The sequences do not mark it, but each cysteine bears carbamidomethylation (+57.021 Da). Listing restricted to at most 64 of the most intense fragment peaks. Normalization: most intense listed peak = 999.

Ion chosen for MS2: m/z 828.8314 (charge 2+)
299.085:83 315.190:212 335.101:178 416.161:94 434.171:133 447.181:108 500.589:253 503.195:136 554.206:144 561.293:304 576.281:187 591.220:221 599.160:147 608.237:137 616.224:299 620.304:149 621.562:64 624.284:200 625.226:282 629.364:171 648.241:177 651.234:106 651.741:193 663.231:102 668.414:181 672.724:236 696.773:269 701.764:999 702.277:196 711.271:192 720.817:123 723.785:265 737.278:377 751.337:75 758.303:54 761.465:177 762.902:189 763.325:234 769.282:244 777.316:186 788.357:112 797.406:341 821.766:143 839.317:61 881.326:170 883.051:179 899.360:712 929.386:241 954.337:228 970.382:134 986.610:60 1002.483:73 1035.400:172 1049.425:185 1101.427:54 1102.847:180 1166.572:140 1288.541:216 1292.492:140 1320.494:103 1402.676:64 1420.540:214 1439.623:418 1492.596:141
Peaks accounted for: 758.303 is y7 | 1049.425 is y9 +YQ | 335.101 is b3 +CSS | 434.171 is b4 +V | 608.237 is b6 +SS | 899.360 is b8 +YQ | 1101.427 is b10 +SD | 1420.540 is b13 +M(+15.99)AT | 416.161 is b4-H2O | 503.195 is b5-H2O
Matches:
#1 CSSVSSYQSDM(+15.99)ATAF (moderate)

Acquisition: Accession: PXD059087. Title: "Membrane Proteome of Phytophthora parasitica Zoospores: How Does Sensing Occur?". Organism: Phytophthora nicotianae. Conditions of this sample: material: zoospore cell body membrane fraction; time: zoospore stage; medium: V8 liquid medium, then 2% water agar for 7 days, zoospores released in water; extract: membrane-enriched (Mem-PER), SDS-PAGE gel band in-gel tryptic digest. enzyme=trypsin. The peptides were measured on timsTOF Pro.